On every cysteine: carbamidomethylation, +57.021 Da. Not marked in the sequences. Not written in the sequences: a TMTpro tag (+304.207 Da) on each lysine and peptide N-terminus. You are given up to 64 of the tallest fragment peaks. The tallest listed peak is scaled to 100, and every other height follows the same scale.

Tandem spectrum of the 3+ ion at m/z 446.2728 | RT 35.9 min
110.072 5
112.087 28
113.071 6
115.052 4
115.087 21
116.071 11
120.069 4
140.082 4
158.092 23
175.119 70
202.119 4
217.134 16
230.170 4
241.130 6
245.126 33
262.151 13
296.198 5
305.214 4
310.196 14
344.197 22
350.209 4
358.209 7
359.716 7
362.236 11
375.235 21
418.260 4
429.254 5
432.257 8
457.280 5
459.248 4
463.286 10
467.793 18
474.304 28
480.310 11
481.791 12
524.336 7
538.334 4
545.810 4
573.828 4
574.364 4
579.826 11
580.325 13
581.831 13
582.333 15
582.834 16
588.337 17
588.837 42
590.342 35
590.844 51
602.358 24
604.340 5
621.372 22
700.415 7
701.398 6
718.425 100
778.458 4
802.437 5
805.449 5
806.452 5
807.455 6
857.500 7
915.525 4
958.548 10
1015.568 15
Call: GTRPFVISR
Conf.: high, 99%
Alternative assignments: none
Calculated monoisotopic mass: 1335.7948 Da | Precursor error: +1.4 ppm | Bond coverage: 8 of 8 | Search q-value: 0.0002 | Protein: Lysosomal alpha-glucosidase (GAA, P10253) | Precursor neutral mass: 1335.797 Da
Fragment matches:
| m/z | ion |
|---|---|
| 175.119 | y1+ |
| 262.151 | y2+ |
| 375.235 | y3+ |
| 474.304 | y4+ |
| 621.372 | y5+ |
| 718.425 | y6+ |
| 359.716 | y6++ |
| 362.236 | b1+ |
| 463.286 | b2+ |
| 310.196 | b3++ |
| 432.257 | b5++ |
| 481.791 | b6++ |
| 538.334 | b7++ |
| 158.092 | y1-NH3+ |
| 245.126 | y2-NH3+ |
| 358.209 | y3-NH3+ |
| 457.280 | y4-NH3+ |
| 604.340 | y5-NH3+ |
| 700.415 | y6-H2O+ |
| 701.398 | y6-NH3+ |
| 857.500 | y7-NH3+ |
| 429.254 | y7-NH3++ |
| 958.548 | y8-NH3+ |
| 602.358 | b3-NH3+ |
| 350.209 | b4-NH3++ |
| 344.197 | int(PFV) |
| 112.087 | imm. R-NH3 |
| 305.214 | cleaved tag |

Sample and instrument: Sample details: organism: Homo sapiens; influenza A virus; strain: A549; material: cells; fraction: F14. Protein digestion was performed with trypsin. The spectra were recorded with HCD fragmentation.